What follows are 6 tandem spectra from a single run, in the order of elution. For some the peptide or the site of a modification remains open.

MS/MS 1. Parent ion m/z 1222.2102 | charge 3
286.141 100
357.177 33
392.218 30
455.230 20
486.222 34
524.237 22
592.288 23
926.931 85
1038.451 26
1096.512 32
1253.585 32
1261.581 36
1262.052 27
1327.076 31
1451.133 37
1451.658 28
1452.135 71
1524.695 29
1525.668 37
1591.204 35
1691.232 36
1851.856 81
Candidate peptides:
1. GEVAEMFSYEESNPKDPAAETESKEESTEASASK, 0.90
Peak labels: 286.141 = b3, 357.177 = b4, 392.218 = y4, 486.222 = b5, 592.288 = y6, 1038.451 = y10, 1096.512 = y21++, 1253.585 = y12, 1261.581 = y24++, 1451.133 = y27++, 1524.695 = y28++, 1851.856 = y18

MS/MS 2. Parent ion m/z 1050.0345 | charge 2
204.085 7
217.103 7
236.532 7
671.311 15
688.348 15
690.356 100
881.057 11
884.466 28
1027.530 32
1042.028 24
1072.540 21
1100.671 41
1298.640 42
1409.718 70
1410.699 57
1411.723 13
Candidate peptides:
1. MAESLRIPEGPIDQGTATGR, 0.90
Peak labels: 688.348 = b6, 690.356 = y7, 884.466 = y17++, 1027.530 = b9, 1072.540 = y11, 1298.640 = y13, 1409.718 = b13, 1411.723 = y14

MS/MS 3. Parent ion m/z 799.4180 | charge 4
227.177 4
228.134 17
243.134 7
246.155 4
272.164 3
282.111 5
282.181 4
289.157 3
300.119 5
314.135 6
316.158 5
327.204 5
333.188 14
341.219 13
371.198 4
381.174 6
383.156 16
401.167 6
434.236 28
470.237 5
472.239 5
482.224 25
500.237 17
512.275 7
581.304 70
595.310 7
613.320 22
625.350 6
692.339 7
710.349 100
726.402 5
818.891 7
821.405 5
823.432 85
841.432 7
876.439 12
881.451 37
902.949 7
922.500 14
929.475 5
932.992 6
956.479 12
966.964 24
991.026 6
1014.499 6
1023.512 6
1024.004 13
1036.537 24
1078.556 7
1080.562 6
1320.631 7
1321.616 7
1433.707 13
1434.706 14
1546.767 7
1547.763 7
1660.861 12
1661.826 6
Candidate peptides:
1. TPDSVIIDSLGQEERYELLNVLEFTSAR, 0.99
Peak labels: 227.177 = internal II, 228.134 = internal LN, 243.134 = internal EL, 246.155 = y2, 282.111 = internal PDS-H2O, 300.119 = internal PDS, 314.135 = b3, 316.158 = y3-NH3, 327.204 = internal LNV, 333.188 = y3, 341.219 = internal LLN, 383.156 = b4-H2O, 401.167 = b4, 434.236 = y4, 472.239 = a5, 482.224 = b5-H2O, 500.237 = b5, 512.275 = internal PDSVI, 581.304 = y5, 595.310 = b6-H2O, 613.320 = b6, 692.339 = y6-H2O, 710.349 = y6, 726.402 = b7, 823.432 = y7, 841.432 = b8, 922.500 = y8, 966.964 = b17++, 1014.499 = b18-H2O++, 1023.512 = b18++, 1036.537 = y9, 1080.562 = b11-H2O

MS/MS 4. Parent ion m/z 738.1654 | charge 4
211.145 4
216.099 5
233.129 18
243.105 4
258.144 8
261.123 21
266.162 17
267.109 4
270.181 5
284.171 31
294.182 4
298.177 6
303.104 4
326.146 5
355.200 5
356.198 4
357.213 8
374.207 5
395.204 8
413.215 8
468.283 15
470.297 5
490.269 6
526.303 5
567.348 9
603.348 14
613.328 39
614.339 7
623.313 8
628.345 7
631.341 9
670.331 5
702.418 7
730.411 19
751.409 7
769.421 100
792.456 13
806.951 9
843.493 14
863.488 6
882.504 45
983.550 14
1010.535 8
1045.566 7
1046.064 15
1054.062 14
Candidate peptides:
1. YPLSGLVLPTLRDWIQNTLGVSLEHK, 0.90
Peak labels: 211.145 = internal PL, 216.099 = internal NT, 233.129 = a2, 258.144 = internal LSG, 261.123 = b2, 266.162 = y2-H2O, 267.109 = internal EH, 270.181 = internal GLV, 284.171 = y2, 298.177 = internal PLS, 356.198 = b3-H2O, 357.213 = internal SGLV, 374.207 = b3, 395.204 = y3-H2O, 413.215 = y3, 468.283 = internal PLSGL, 526.303 = y4, 567.348 = internal PLSGLV, 603.348 = a6, 613.328 = y5, 631.341 = b6, 702.418 = a7, 730.411 = b7, 751.409 = y7-H2O, 769.421 = y7, 843.493 = b8, 882.504 = y8, 983.550 = y9, 1045.566 = y18-NH3++, 1046.064 = y18-NH3++ iso1, 1054.062 = y18++

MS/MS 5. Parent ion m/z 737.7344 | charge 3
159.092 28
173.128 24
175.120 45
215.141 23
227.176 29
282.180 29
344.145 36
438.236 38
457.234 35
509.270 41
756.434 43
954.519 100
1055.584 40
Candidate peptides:
1. DDLIASILSEVTPTPLEELR, 0.90
Peak labels: 175.120 = y1, 227.176 = internal LI, 344.145 = b3, 457.234 = b4, 756.434 = y6, 954.519 = y8, 1055.584 = y9

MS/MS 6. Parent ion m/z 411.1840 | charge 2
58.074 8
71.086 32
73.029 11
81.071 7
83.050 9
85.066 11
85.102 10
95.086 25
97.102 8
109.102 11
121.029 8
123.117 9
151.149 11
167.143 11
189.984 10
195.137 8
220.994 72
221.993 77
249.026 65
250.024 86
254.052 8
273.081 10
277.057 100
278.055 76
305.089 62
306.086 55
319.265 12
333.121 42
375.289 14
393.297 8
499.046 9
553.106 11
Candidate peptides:
1. SC(+57.02)GSASPR, 0.60
Peak labels: 305.089 = b3

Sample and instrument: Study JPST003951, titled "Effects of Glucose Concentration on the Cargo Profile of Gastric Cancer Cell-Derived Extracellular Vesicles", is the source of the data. Origin (species): Mus musculus. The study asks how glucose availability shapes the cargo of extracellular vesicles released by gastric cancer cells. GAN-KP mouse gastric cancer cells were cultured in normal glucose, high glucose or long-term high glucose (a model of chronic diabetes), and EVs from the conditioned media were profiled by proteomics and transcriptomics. Conditions of this sample: strain: GAN-KP gastric cancer cells; material: extracellular vesicles from conditioned medium. Protein digestion was performed with trypsin. What were the spectra measured on? Q Exactive.